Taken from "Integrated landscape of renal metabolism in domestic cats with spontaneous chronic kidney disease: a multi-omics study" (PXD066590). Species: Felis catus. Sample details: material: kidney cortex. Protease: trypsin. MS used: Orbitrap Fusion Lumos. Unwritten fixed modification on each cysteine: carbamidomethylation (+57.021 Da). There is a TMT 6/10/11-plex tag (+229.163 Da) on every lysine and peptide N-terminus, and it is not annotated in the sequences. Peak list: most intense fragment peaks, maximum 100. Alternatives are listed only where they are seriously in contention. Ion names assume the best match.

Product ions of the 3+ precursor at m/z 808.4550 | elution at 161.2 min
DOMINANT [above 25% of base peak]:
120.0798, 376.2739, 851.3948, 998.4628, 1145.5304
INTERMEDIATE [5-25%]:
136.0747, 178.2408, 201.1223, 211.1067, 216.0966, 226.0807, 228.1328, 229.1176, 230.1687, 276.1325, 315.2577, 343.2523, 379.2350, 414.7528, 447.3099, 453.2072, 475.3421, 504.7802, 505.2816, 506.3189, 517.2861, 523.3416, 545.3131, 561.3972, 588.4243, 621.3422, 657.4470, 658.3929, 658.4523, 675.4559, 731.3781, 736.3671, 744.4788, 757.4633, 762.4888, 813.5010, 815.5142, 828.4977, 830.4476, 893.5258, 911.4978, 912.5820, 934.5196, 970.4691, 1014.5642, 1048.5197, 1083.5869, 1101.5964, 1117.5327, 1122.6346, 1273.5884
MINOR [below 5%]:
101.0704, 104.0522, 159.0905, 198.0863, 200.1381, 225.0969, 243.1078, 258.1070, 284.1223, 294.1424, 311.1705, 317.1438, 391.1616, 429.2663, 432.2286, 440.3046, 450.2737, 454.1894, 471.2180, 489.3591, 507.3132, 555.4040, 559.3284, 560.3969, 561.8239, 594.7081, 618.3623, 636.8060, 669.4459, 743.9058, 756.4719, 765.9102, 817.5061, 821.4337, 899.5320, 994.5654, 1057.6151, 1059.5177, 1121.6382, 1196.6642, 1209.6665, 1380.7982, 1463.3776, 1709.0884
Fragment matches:
376.2739 y1 +K
475.3421 y2 +V
588.4243 y3 +L
675.4559 y4 +S
762.4888 y5 +S
893.5258 y6 +M
994.5654 y7 +T
1209.6665 y9 +TN
432.2286 b2 +SD
545.3131 b3 +L
658.3929 b4 +L
757.4633 b5 +V
828.4977 b6 +A
899.5320 b7 +A
1014.5642 b8 +D
1101.5964 b9 +S
657.4470 y4-H2O
744.4788 y5-H2O
1083.5869 b9-H2O
1196.6642 b10-H2O
258.1070 AAD internal
317.1438 TNT internal
104.0522 M immonium
230.1687 intact tag
Rank 1: SDLLVAADSITNTMSSLVK
Estimated confidence: near certain
Error: +1.5 ppm
Bond coverage: 16 of 18
Observed mass: 2422.343 Da
Residues whose order the peaks leave open: S1-D2, T11-N12